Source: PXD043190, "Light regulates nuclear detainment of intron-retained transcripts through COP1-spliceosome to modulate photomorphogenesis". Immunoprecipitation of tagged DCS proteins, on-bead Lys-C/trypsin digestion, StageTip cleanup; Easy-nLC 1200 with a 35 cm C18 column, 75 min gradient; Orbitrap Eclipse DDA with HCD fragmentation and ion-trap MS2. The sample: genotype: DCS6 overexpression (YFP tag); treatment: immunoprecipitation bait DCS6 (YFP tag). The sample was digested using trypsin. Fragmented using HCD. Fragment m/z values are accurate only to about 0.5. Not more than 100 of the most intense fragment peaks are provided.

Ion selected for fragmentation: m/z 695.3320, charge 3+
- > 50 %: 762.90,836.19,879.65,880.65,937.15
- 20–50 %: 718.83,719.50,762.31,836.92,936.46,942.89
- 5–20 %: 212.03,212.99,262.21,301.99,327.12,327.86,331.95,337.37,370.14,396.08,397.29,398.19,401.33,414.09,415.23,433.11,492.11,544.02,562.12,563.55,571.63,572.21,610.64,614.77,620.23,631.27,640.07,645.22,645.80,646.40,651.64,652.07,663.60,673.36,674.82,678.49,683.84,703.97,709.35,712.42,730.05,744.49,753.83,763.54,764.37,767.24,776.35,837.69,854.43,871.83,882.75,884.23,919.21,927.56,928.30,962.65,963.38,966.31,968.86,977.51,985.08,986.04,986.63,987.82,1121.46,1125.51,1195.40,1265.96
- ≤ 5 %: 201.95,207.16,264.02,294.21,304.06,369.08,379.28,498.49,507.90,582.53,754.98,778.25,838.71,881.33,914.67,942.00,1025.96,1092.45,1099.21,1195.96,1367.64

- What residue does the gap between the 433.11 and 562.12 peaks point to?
  Observed 129.01, residue mass 129.04, matched to glutamate (E).

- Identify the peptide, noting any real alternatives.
    DPNSFSFFRPIVDENGSR	0.99

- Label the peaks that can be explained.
  212.99: b2; 262.21: y2; 327.12: b3; 396.08: b4-18; 414.09: b4; 433.11: y4; 544.02: b5-17 or y5-18; 562.12: y5; 571.63: y10^2; 645.22: y11^2; 718.83: y12^2; 762.31: y13^2 or b13^2; 767.24: a7; 776.35: y7; 778.25: b7-17; 836.19: y14^2; 879.65: y15^2; 927.56: y16-18^2; 936.46: y16^2; 985.08: y17^2; 1195.40: b10

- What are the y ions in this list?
  y2, y4, y5, y7, y10, y11, y12, y14, y15, y16 and y17.